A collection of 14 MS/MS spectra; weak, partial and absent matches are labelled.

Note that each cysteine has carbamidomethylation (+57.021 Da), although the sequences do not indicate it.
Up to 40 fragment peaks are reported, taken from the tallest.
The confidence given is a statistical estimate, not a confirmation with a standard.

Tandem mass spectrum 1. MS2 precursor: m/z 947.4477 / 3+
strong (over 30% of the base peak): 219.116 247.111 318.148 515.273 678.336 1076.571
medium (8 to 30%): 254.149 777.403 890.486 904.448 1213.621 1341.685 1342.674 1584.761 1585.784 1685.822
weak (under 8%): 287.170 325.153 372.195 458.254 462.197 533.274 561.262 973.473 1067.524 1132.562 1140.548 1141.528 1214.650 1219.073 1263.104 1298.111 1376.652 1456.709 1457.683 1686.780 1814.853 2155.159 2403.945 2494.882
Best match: M(ox)VASGVFSTMQTGADGAHWLVYGPWR 0.99
Annotation:
219.116 a2
247.111 b2
254.149 b3-CH4SO
318.148 b3
458.254 y3
462.197 b5
515.273 y4
533.274 a6
561.262 b6
678.336 y5
777.403 y6
890.486 y7
1076.571 y8
1140.548 y20 2+
1213.621 y9
1341.685 y11
1456.709 y12
1584.761 y14
1685.822 y15

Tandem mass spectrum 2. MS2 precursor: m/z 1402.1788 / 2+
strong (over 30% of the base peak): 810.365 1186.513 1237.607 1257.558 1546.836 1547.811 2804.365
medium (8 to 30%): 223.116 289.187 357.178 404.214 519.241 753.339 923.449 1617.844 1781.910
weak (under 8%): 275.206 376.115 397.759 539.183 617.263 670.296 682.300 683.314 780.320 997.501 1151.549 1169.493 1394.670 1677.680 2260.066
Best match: LQDMEYDKYAPLVSQVIGAYDDAAK 0.99
Annotation:
289.187 y3
357.178 b3
376.115 int DME
404.214 y4
519.241 y5
539.183 int DMEY
617.263 b5
682.300 y6
753.339 y7
780.320 b6
810.365 y8
923.449 y9
997.501 b17 2+
1169.493 b9-NH3
1186.513 b9
1237.607 y12
1257.558 b10
1546.836 y15
1617.844 y16

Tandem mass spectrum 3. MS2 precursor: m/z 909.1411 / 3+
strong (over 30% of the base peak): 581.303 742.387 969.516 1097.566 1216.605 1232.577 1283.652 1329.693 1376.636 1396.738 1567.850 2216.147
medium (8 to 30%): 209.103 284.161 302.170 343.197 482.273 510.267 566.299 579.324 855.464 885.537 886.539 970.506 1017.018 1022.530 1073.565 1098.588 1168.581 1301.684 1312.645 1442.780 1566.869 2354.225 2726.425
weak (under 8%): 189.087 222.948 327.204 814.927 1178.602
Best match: TSIAHAIAEQHGILWQNIYSGIFR 0.99
Annotation:
189.087 b2
209.103 int AH
284.161 b3-H2O
302.170 b3
482.273 a5
510.267 b5
579.324 y5
581.303 b6
742.387 y6
814.927 b15 2+
855.464 y7
969.516 y8
1022.530 b10
1097.566 y9
1216.605 b12
1283.652 y10
1312.645 b13-NH3
1329.693 b13
1396.738 y11
1442.780 b14
2216.147 y19

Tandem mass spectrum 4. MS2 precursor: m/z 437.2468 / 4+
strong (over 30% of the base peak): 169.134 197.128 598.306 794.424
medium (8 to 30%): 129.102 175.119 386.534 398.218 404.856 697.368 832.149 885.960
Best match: GSIADKAPIVPVSAQHR 0.90
Annotation:
169.134 int VP-CO
175.119 y1
197.128 int VP
598.306 y5
697.368 y6
794.424 y7

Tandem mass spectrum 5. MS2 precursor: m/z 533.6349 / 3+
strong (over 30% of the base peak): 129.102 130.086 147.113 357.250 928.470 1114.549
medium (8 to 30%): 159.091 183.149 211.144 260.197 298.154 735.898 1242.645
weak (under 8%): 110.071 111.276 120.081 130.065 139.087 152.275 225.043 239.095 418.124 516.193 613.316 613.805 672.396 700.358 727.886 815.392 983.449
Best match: KWLDREVSLDPIK 0.90
Annotation:
129.102 y1-H2O
130.086 y1-NH3
147.113 y1
159.091 Imm-W
183.149 int PI-CO
211.144 int PI
260.197 y2
298.154 b2-NH3
357.250 y3
613.316 b10-NH3 2+
672.396 y6
735.898 y12 2+
1242.645 b10

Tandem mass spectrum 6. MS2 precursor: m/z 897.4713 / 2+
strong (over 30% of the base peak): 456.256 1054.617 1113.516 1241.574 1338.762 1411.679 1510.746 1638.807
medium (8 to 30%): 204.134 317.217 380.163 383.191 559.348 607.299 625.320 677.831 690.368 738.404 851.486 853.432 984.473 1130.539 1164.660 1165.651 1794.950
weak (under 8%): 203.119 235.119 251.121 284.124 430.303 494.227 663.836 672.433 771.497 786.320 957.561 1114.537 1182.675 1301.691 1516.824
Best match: FMTIEDQVDEVLKVK 0.60
Annotation:
251.121 a2
380.163 b3
1301.691 y11

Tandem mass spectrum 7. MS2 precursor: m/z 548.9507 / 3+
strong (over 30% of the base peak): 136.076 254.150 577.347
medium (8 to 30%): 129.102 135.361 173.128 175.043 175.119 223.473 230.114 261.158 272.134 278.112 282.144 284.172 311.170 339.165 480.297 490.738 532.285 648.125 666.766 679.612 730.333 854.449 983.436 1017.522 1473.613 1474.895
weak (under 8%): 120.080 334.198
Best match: EGIGATVYYNPPVHK 0.90
Annotation:
129.102 y1-H2O
136.076 Imm-Y
230.114 int GAT
278.112 int YN
282.144 b3-H2O
284.172 y2
339.165 b4-H2O
480.297 y4
577.347 y5
854.449 y7
1017.522 y8

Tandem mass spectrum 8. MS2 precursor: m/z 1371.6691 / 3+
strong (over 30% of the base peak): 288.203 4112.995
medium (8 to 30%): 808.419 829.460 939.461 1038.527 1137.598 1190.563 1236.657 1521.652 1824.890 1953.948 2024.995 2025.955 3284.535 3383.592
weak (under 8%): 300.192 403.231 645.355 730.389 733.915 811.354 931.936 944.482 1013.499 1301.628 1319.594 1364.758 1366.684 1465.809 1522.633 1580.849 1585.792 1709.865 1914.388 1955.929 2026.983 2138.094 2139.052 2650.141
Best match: VISMGNKVDMDESDVLELLAEDEDTKVVVMYLEDIR 0.99
Annotation:
288.203 y2
300.192 b3
403.231 y3
645.355 y5
730.389 b7
808.419 y6
829.460 b8
931.936 b17 2+
939.461 y7
944.482 b9
1038.527 y8
1137.598 y9
1190.563 b11
1236.657 y10
1319.594 b12
1364.758 y11
1465.809 y12
1521.652 b14
1580.849 y13
1709.865 y14
1824.890 y15
1953.948 y16
2024.995 y17
3284.535 y28
3383.592 y29
4112.995 parent

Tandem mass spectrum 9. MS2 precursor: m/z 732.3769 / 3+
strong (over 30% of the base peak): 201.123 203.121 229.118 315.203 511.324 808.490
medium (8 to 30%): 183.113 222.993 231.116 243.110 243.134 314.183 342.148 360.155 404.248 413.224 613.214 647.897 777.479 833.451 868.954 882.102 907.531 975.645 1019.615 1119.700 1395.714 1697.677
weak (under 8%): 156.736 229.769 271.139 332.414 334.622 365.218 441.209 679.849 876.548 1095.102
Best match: EVMVAGNVFDCIKNLTGLSK 0.90
Annotation:
201.123 a2
229.118 b2
243.110 int AGN
271.139 int GNV
342.148 b3-H2O
360.155 b3
404.248 y4
441.209 b4-H2O
833.451 y15 2+
868.954 y16 2+
1395.714 y12

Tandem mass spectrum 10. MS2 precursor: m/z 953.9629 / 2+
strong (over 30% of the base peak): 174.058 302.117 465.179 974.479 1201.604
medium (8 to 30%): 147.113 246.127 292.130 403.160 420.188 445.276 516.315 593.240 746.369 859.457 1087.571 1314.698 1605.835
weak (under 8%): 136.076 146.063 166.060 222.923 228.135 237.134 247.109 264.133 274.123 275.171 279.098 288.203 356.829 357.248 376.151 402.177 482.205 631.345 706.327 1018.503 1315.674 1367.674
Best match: (ac)-MQYQINIDIDDAGLQK 0.99
Annotation:
136.076 Imm-Y
146.063 a1
147.113 y1
174.058 b1
228.135 int IN
264.133 int QY-CO
274.123 a2
275.171 y2
292.130 int QY
302.117 b2
420.188 int QYQ
445.276 y4
465.179 b3
516.315 y5
593.240 b4
631.345 y6
706.327 b5
746.369 y7
859.457 y8
974.479 y9
1087.571 y10
1201.604 y11
1314.698 y12
1605.835 y14

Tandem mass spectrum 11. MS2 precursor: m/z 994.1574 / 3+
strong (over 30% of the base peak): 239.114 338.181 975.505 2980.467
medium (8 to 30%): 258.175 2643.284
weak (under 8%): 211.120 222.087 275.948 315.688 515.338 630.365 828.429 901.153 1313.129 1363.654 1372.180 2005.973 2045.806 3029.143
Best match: THVFTLETGRLNQETYDVMDDIRAR 0.90
Annotation:
211.120 a2
239.114 b2
258.175 y4 2+
315.688 y5 2+
338.181 b3
515.338 y4
630.365 y5
828.429 b7
975.505 y8
1313.129 y22-H2O 2+
2005.973 b17
2643.284 y22
2980.467 parent

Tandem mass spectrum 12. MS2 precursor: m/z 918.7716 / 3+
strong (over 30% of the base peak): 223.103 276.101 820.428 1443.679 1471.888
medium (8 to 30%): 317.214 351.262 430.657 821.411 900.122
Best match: M(ox)QSFEDSKITKPEAYYISMGDVAK 0.60
Annotation:
276.101 b2
317.214 y3
820.428 y8
1443.679 y13

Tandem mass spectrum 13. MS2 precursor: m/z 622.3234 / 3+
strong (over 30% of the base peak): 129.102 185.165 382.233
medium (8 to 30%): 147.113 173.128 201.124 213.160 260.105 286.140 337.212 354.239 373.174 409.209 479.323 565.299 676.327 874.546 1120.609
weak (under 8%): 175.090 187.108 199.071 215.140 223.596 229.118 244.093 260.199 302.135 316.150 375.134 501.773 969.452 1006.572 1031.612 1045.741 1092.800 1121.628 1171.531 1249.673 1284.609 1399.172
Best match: ISDVAMQDMPLFKELK 0.90
Annotation:
129.102 y1-H2O
147.113 y1
173.128 a2
201.124 b2
260.199 y2
316.150 b3
874.546 y7
1120.609 y9

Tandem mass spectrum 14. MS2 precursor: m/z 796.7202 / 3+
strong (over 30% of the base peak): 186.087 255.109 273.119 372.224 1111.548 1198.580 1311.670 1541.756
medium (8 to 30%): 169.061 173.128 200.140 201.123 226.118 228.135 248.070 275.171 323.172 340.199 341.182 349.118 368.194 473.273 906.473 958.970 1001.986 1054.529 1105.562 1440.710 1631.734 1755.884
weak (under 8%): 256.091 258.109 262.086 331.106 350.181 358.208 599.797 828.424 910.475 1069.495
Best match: ANSISCTLTEISGGSSHNVTPQK 0.99
Annotation:
169.061 b2-NH3
173.128 int SI-CO
186.087 b2
201.123 int SI
226.118 int PQ
228.135 y4-H2O 2+
248.070 int SC
255.109 b3-H2O
256.091 b3-NH3
262.086 int CT
273.119 b3
275.171 y2
331.106 int SCT-H2O
349.118 int SCT
368.194 b4-H2O
372.224 y3
473.273 y4
599.797 y12 2+
910.475 y8
1001.986 y19 2+
1054.529 y10
1111.548 y11
1198.580 y12
1311.670 y13
1440.710 y14
1541.756 y15
1755.884 y17

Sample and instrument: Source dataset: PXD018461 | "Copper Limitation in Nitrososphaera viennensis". Species: Nitrososphaera viennensis EN76. Biomass filtered, bead-beating lysis, TRIzol protein extraction, methanol/acetone wash, in-solution Lys-C/trypsin digestion, desalting; 0.5 µg peptides on EASY-Spray C18, label-free DDA HCD on Q Exactive Plus. Digestion protease: trypsin. Which instrument? Q Exactive Plus. Where isotope peaks gave a fragment's charge, it was converted to its singly charged m/z.